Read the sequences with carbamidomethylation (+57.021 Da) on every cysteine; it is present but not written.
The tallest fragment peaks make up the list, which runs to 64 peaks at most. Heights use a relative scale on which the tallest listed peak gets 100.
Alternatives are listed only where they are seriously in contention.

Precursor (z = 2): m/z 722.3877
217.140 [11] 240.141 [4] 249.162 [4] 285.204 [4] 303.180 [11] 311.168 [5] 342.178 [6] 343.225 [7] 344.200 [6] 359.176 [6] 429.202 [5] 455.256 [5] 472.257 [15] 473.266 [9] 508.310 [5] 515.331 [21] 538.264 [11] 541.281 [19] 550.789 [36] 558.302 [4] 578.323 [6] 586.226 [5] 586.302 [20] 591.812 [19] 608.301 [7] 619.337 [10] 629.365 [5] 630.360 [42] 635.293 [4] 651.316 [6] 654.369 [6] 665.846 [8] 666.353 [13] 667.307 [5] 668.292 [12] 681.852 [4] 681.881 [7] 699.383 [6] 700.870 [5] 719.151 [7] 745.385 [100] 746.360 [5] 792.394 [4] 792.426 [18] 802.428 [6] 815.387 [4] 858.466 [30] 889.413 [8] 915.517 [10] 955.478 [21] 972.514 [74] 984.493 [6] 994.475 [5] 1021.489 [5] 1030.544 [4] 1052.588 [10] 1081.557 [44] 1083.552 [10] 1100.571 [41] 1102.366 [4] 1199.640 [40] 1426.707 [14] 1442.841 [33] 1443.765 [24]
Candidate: IMVQNIDDVLQR, high, 99%
Chemical formula: C61H106N18O20S | Monoisotopic mass: 1442.7551 Da | Explained intensity: 61% | Cleavages seen: 9 of 11 | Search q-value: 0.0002 | Neutral mass: 1442.761 Da | Residues the ladder does not order: V9-L10, Q11-R12
Peak annotations:
mz,ion
217.140,a2
303.180,y2
342.178,internal-VQN
344.200,b3
359.176,internal-MVQ
472.257,b4
515.331,y4
550.789,y9++
586.302,b5
591.812,y10-NH3++
630.360,y5
665.846,y11++
666.353,y11++ 13C
699.383,b6
745.385,y6
858.466,y7
955.478,y8-NH3
972.514,y8
1083.552,y9-NH3
1100.571,y9
1199.640,y10
1443.765,precursor

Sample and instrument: Protein digestion was performed with trypsin. These spectra were measured on timsTOF Pro.